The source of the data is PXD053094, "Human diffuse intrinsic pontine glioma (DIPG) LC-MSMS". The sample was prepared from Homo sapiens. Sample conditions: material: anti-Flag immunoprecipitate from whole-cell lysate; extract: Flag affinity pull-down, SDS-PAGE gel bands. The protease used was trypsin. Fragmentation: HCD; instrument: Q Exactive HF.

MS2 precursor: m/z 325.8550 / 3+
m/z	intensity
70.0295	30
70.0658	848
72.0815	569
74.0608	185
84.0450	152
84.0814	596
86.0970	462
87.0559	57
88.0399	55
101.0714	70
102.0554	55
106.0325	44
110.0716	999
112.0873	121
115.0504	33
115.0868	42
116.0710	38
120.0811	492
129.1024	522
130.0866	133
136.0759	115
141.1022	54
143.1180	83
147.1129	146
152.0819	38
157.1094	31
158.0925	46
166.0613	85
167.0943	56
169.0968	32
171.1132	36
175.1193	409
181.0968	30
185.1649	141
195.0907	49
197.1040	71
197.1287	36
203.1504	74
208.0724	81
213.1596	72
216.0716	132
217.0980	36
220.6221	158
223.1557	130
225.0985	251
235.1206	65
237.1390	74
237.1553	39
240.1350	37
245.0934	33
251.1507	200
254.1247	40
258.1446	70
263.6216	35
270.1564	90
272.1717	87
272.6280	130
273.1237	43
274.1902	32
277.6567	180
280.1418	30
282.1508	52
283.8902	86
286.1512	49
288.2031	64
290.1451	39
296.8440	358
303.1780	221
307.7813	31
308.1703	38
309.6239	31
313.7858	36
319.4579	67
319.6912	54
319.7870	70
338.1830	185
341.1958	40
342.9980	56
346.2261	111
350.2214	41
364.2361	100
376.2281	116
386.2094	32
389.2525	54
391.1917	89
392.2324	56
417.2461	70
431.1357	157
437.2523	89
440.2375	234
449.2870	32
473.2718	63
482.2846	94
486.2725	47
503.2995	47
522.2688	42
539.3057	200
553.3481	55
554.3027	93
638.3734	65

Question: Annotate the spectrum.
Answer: y1+ +R at 175.12, y2+ +Q at 303.18, y3+ +H at 440.24, y3++ at 220.62, y4+ +V at 539.31, y4++ at 270.16, y5+ +V at 638.37, y5++ at 319.69, y7+++ +HL at 296.84, b2+ +SH at 225.10, b3+ +L at 338.18, b4+ +V at 437.25, y1-H2O+ at 157.11, y1-NH3+ at 158.09, y2-NH3+ at 286.15, a2+ at 197.10, int. HLV at 350.22, int. HLVV at 449.29, imm V at 72.08, imm Q-NH3 at 84.05, imm L/I at 86.10, imm Q at 101.07, imm H at 110.07, imm R-NH3 at 112.09

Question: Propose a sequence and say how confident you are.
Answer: SHLVVHQR
Confidence: high